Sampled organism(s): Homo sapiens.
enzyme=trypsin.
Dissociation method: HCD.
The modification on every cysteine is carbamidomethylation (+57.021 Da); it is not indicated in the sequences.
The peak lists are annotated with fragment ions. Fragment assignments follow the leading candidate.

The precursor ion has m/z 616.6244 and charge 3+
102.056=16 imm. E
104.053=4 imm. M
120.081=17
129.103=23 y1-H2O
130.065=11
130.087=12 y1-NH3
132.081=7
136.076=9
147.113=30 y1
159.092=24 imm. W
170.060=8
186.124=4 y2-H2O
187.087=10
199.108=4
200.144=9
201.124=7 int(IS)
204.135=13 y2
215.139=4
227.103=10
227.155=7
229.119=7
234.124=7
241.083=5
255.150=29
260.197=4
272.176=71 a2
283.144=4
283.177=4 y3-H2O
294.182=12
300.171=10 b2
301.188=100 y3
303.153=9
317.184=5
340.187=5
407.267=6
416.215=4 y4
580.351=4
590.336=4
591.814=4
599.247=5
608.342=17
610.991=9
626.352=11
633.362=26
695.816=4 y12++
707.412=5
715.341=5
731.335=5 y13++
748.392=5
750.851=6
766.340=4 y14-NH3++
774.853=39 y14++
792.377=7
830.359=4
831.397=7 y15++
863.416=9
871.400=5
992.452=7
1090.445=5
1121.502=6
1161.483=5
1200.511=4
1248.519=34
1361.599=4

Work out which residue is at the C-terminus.
Lysine, K.

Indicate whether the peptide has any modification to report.
No, none.

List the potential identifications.
1. WISAMEDQLRSDDPGK | 0.99

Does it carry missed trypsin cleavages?
1, located after R10.

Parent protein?
Spectrin beta chain, erythrocytic (SPTB, P11277), residues 1394 to 1409.

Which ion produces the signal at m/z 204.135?
That peak, m/z 204.135, is y2: the last 2 residues (GK), charge 1+.

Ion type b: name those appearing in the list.
b2.